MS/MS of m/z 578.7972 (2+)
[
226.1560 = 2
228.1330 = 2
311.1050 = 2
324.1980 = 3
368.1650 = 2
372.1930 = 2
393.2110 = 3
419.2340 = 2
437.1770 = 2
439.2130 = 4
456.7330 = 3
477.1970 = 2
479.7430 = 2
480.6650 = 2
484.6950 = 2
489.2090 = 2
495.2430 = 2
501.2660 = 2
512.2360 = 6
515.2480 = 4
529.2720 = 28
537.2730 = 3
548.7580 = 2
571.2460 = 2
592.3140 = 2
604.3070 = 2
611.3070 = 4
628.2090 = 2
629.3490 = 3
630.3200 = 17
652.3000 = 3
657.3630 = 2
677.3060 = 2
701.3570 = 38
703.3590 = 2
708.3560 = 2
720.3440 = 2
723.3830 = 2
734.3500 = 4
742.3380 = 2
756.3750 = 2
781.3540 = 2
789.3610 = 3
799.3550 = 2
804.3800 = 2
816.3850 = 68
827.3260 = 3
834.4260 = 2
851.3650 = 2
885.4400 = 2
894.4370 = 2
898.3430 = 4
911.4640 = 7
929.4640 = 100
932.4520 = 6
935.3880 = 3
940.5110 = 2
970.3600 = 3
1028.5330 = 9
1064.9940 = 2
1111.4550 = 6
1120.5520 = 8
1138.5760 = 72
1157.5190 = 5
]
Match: QVLDATPQER - 99%
Bond coverage: 6 of 9; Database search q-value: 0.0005; From protein: Protein-glutamine gamma-glutamyltransferase E (TGM3, Q08188); Residues: 351-360; Protein's organism: Homo sapiens; Specificity: one end was not made by the enzyme
Peaks accounted for:
ion	m/z
y8	929.4640
y7	816.3850
y6	701.3570
y4	529.2720
y5	630.3200
y9	1028.5330
y8-H2O	911.4640
b4-NH3	439.2130
b6-NH3	611.3070
b7-NH3	708.3560
y7-NH3	799.3550
b2	228.1330

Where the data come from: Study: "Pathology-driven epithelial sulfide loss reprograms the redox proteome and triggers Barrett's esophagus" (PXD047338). Species of origin: Homo sapiens. The study examines protein persulfidation and total proteome changes in esophageal epithelium across healthy squamous, reflux-exposed (GERD) and metaplastic (Barrett's esophagus) tissue from patients. Experimental models altering hydrogen sulfide levels are also used. Sample conditions: material: esophageal biopsy. Digestion protease: trypsin. Source instrument: timsTOF Pro 2.